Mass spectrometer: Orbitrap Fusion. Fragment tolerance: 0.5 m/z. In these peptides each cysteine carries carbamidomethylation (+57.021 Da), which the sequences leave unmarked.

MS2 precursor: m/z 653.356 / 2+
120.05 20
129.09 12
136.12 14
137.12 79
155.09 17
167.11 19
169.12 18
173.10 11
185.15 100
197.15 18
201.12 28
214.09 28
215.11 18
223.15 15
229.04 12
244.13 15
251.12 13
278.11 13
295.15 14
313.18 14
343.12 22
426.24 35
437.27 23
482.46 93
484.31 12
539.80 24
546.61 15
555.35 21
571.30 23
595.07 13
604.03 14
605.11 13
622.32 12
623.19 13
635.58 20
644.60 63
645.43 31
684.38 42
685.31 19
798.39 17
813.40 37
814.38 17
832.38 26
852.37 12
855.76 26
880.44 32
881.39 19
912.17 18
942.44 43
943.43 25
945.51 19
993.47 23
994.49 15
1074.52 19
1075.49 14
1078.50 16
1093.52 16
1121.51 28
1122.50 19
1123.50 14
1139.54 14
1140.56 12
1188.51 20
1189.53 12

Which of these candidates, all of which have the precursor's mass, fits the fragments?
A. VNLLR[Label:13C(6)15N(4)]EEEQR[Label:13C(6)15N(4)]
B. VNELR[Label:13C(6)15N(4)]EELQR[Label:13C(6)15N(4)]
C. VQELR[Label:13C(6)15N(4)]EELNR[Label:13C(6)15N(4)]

B
Matches (b and y ions) = 8 for A, 14 for B and 5 for C.

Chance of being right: 99%
Assignments:
167.11  y1-H2O+
185.15  y1+
197.15  b2-NH3+
214.09  b2+
295.15  y2-H2O+
313.18  y2+
343.12  b3+
426.24  y3+
482.46  y7++
555.35  y4+
604.03  y9++
622.32  b5+
644.60  prec-H2O++
684.38  y5+
685.31  y5+ isotope
832.38  y6-H2O+
852.37  a7+
880.44  b7+
881.39  b7+ isotope
945.51  y7-H2O+
993.47  b8+
994.49  b8+ isotope
1074.52  y8-H2O+
1093.52  a9+
1121.51  b9+
1122.50  b9+ isotope